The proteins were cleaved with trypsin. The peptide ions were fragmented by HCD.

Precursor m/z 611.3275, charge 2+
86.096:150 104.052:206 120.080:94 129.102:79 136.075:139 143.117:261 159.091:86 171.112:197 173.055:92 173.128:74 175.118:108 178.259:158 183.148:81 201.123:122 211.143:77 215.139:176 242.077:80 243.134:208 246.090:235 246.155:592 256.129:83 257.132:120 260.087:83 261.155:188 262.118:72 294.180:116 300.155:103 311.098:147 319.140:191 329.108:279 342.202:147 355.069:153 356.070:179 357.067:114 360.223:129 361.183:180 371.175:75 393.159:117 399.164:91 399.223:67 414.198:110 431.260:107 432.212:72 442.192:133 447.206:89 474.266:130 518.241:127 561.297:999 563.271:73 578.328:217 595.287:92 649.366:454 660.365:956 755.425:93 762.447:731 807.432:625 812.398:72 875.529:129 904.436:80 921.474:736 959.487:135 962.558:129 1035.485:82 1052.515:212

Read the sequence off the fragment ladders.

Precursor m/z 611.3275 at 2+ works out to 1220.640 Da neutral mass.

y ladder as read from the C-terminus, with water plus a proton (19.018) as the base:
y? 261.155: +242.137 = a mass that would fit E + L/I, or K + N
y? 360.223: +99.068 = V
y? 431.260: +71.037 = A
y? 578.328: +147.068 = F
y? 649.366: +71.038 = A
y? 762.447: +113.081 = L/I
y? 875.529: +113.082 = L/I
y? 962.558: +87.029 = S
From the final y ion to the whole peptide (MH+): 259.09 = a mass that would fit M + Q

The b ions, taken from the N-terminus, build up from a proton (1.007):
b2 173.055: +172.048 = a mass that would fit D + G
b3 260.087: +87.032 = S

These singly charged ions give only part of the sequence: [gap 172.048]SSLLAFAV[gap 242.137]. L is written for L/I.

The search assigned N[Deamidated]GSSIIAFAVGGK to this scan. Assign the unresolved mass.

N[Deamidated]G accounts for the 172.048 gap (calc. 172.048).
GGK accounts for the 242.137 gap (calc. 242.138).
Peptide mass: 1220.640 Da (calculated).

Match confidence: firm, 99%
Peak identities: 561.30 (y6-NH3+); 762.45 (y8+); 649.37 (y7+); 329.11 (b4-H2O+); 578.33 (y6+); 261.16 (y3+); 86.10 (imm. L/I); 442.19 (b5-H2O+); 875.53 (y9+); 962.56 (y10+); 360.22 (y4+); 431.26 (y5+); 120.08 (imm. F); 173.06 (b2+); 260.09 (b3+); 242.08 (b3-H2O+); 129.10 (y1-H2O+)